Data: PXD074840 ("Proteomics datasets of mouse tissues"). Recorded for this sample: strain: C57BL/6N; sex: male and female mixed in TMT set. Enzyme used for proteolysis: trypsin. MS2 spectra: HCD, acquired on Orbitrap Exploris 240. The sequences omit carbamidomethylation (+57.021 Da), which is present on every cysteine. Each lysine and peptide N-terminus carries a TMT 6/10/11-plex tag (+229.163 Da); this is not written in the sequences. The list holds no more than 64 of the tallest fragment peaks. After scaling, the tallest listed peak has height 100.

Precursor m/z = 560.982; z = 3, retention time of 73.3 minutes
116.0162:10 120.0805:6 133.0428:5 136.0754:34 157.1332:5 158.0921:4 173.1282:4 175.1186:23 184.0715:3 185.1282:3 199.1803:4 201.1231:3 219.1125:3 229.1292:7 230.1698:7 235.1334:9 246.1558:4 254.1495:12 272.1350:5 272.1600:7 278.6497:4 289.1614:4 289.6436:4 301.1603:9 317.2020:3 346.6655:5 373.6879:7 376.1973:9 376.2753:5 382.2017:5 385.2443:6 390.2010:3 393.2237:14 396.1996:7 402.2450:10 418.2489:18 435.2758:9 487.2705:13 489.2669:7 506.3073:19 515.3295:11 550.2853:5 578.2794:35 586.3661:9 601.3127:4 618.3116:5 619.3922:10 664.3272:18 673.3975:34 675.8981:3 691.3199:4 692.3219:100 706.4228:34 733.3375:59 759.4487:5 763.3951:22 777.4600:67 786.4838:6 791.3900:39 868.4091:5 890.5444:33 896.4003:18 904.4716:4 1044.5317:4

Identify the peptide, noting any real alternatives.
STCNVIASLIFAR (high)

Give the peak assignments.
ion	m/z
y1	175.12
y2	246.16
y3	393.22
y4	506.31
y5	619.39
y6	706.42
y7	777.46
y8	890.54
b1	317.20
b2	418.25
b3	578.28
b4	692.32
b5	791.39
b6	904.47
y1-NH3	158.09
y2-NH3	229.13
y3-NH3	376.20
y7-H2O	759.45
b8-H2O	1044.53
a3	550.29
a4	664.33
a5	763.40
int(IA-CO)	157.13
int(SL-CO)	173.13
int(IA)	185.13
int(SL)	201.12
int(FA)	219.11
int(IAS-H2O)	254.15
int(IAS)	272.16
int(IASL)	385.24
immonium F	120.08
immonium C(cam)	133.04
cleaved tag	230.17

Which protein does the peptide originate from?
Cytochrome P450 2D9 (Cyp2d9, P11714), residues 184 to 196.

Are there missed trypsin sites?
Zero missed sites.

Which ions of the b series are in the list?
b1, b2, b3, b4, b5 and b6.

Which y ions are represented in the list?
y1, y2, y3, y4, y5, y6, y7 and y8.